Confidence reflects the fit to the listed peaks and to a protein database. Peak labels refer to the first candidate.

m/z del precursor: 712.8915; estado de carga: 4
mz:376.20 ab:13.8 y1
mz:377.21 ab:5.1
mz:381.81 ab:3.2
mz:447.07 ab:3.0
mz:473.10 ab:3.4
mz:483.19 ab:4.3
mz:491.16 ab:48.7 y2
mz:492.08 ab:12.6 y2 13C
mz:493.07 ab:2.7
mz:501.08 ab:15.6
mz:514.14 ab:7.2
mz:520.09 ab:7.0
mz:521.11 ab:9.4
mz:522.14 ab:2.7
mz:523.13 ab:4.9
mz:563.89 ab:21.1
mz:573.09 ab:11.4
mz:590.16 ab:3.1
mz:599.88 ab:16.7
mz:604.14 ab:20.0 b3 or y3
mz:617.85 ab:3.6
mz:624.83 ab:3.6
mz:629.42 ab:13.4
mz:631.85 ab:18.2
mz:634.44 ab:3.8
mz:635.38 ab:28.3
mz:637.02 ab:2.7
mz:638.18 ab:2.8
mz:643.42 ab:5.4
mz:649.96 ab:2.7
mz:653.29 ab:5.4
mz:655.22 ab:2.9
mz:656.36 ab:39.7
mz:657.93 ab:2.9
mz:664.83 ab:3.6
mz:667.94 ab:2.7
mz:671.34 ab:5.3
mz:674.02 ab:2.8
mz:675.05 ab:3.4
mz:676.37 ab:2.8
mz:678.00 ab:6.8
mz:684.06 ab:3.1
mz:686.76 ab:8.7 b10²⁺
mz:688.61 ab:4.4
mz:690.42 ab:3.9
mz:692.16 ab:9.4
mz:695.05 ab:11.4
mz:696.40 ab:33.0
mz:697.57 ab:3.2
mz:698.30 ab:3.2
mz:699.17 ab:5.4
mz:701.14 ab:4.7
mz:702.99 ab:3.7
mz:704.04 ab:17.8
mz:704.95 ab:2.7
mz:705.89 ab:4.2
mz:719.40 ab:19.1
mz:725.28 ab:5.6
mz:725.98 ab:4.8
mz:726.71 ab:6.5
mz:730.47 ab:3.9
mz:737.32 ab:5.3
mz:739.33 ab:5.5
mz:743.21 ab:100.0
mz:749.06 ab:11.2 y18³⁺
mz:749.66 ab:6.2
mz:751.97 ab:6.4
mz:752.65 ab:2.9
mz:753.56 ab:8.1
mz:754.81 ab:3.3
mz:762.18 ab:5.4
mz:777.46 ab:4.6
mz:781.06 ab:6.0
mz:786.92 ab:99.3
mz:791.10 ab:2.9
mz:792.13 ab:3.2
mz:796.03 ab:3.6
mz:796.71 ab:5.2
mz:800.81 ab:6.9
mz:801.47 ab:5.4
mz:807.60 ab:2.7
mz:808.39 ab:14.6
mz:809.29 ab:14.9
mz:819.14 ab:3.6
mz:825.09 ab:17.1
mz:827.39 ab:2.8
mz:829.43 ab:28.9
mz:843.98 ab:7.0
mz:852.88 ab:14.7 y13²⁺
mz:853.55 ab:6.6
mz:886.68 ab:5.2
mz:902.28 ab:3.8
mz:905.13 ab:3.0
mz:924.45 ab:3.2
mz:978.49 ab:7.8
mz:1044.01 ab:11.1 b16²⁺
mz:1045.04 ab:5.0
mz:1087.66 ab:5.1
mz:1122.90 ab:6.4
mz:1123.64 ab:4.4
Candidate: [TMT6plex]-FVQLINTVLNGDQHFMSALDK[TMT6plex]
Est. probability: 0.99
Not ruled out: none
Modifications: a TMT 6/10/11-plex tag on the N-terminus and a TMT 6/10/11-plex tag on K21 | Formula: C123[13C]8H208N30[15N]2O36S | Intensity explained: 14% | Backbone bonds with an ion: 6 of 20 | Species: Mus musculus | Measured neutral mass: 2847.537 Da | Residues whose order the peaks leave open: F1-Q3, L4-V8, L9-N10, G11-M16, S17-L19

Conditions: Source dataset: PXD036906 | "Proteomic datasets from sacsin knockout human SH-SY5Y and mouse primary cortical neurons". This sample is of Mus musculus origin. Digestion enzyme: trypsin. Precursor fragmentation: CID. MS2 resolution: low (0.5 m/z tolerance).